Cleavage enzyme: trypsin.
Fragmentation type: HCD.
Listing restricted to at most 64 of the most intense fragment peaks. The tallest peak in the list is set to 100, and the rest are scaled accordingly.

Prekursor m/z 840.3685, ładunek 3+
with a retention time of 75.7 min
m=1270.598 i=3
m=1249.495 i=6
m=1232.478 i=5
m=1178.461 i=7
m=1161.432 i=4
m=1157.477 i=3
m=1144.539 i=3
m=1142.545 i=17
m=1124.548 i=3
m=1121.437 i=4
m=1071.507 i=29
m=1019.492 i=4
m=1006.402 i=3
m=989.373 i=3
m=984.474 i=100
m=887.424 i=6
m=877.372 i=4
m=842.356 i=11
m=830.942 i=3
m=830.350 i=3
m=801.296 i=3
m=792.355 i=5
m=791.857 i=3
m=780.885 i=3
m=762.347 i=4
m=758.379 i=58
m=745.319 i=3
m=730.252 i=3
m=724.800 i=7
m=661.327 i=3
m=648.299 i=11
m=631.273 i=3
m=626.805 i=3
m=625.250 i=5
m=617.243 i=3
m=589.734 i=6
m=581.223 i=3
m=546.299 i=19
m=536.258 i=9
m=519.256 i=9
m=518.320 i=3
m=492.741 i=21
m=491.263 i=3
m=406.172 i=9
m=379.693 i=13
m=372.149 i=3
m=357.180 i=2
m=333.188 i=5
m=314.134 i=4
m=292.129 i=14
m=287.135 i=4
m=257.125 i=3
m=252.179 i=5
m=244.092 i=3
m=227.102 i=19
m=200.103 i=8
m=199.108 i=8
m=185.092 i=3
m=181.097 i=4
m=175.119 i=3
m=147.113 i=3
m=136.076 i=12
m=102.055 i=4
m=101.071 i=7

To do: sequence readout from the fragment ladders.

Precursor at m/z 840.3685 and 3+, hence neutral mass 2518.084 Da.

y series, read from the C-terminus, starting from water plus a proton (19.018):
y1 175.119: +156.101 = R
y3 333.188: +158.069 = a gap that may be A + S, or G + T (this step gives no order)
y? 546.299: +213.111 = a gap that may be G + R, or N + V (this step gives no order)
y? 661.327: +115.028 = D
y? 758.379: +97.052 = P
y? 887.424: +129.045 = E
y? 984.474: +97.050 = P
y? 1071.507: +87.033 = S
y? 1142.545: +71.038 = A
y? 1270.598: +128.053 = Q
Spacing between the final y ion and MH+: 1248.49 = an open gap

b series, reading in from the N-terminus, initial value a proton (1.007):
b2 292.129: +291.122 = a gap that may be Q + Y (this step gives no order)
b3 406.172: +114.043 = N
b4 519.256: +113.084 = L/I
b5 648.299: +129.043 = E
b6 762.347: +114.048 = N
b7 877.372: +115.025 = D
b8 1006.402: +129.030 = E
b9 1121.437: +115.035 = D
b10 1178.461: +57.024 = G
b11 1249.495: +71.034 = A

Reading, N- to C-terminus: [gap 291.122]NLENDEDGAQASPEPD[gap 213.111][gap 158.069]R (unresolved stretches are given as masses). Read L as L or I.

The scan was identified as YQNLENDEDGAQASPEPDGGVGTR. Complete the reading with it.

The gap of 291.122 is YQ, calculated 291.122.
The gap of 213.111 is GGV, calculated 213.111.
The gap of 158.069 is GT, calculated 158.069.
The whole peptide comes to 2518.084 Da, against 2518.084 measured.

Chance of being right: 0.99
Identified fragments: 175.119 y1, 333.188 y3, 546.299 y6, 661.327 y7, 758.379 y8, 379.693 y8 2+, 887.424 y9, 984.474 y10, 492.741 y10 2+, 1071.507 y11, 536.258 y11 2+, 1142.545 y12, 1270.598 y13, 292.129 b2, 406.172 b3, 519.256 b4, 648.299 b5, 762.347 b6, 877.372 b7, 1006.402 b8, 1121.437 b9, 1178.461 b10, 1249.495 b11, 626.805 y13-H2O 2+, 631.273 b5-NH3, 745.319 b6-NH3, 1161.432 b10-NH3, 1232.478 b11-NH3, 491.263 a4, 185.092 internal SP, 199.108 internal PE-CO, 200.103 internal AQ, 227.102 internal PE, 244.092 internal EN, 257.125 internal GAQ, 287.135 internal QAS, 314.134 internal SPE, 372.149 internal DGAQ, 101.071 imm. Q, 102.055 imm. E, 136.076 imm. Y